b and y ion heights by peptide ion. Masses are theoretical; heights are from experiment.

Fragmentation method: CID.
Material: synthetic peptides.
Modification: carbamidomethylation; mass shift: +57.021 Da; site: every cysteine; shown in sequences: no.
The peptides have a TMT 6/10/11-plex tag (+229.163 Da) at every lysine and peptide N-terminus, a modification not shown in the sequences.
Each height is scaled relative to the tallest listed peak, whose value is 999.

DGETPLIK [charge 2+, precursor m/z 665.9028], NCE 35
345.197(230) b1;
376.276(559) y1;
402.219(70) b2;
489.360(210) y2;
531.261(719) b3;
602.444(70) y3;
632.309(659) b4;
699.497(999) y4;
729.362(20) b5;
800.544(599) y5;
842.446(270) b6;
929.587(60) y6;
955.530(430) b7;
986.608(360) y7

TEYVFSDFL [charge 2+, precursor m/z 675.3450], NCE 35
279.170(147) y2;
394.197(29) y3;
460.260(29) b2;
481.229(118) y4;
623.324(118) b3;
628.298(294) y5;
722.392(558) b4;
727.366(59) y6;
869.461(382) b5;
956.493(147) b6;
1071.520(999) b7;
1218.588(59) b8

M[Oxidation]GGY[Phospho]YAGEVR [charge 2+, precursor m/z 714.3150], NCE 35
274.187(969) y2;
377.206(250) b1;
403.230(80) y3;
434.227(40) b2;
460.251(240) y4;
491.249(20) b3;
526.216(10) y9++;
531.289(70) y5;
694.352(80) y6;
734.278(60) b4;
897.342(90) b5;
937.382(30) y7;
968.379(250) b6;
994.403(100) y8;
1025.400(130) b7;
1051.424(699) y9;
1154.443(999) b8;
1253.511(300) b9

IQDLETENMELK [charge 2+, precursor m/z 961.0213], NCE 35
343.254(120) b1;
376.276(210) y1;
471.313(140) b2;
489.360(300) y2;
586.340(999) b3;
618.402(140) y3;
699.424(160) b4;
749.443(90) y4;
828.466(350) b5;
863.486(250) y5;
929.514(150) b6;
992.528(100) y6;
1058.557(210) b7;
1093.576(330) y7;
1172.600(120) b8;
1222.619(230) y8;
1303.640(110) b9;
1335.703(829) y9;
1432.683(280) b10;
1450.730(160) y10;
1545.767(210) b11;
1578.788(190) y11

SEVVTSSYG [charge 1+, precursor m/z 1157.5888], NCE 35
413.167(10) y4;
446.245(721) b2;
514.214(21) y5;
545.313(999) b3;
613.283(82) y6;
644.382(999) b4;
745.429(525) b5;
832.461(412) b6;
919.493(340) b7;
1082.557(82) b8

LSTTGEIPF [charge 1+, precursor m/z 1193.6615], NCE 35
531.334(20) b3;
632.382(30) b4;
689.403(30) b5;
764.383(20) y7;
818.446(539) b6;
931.530(999) b7;
1028.583(20) b8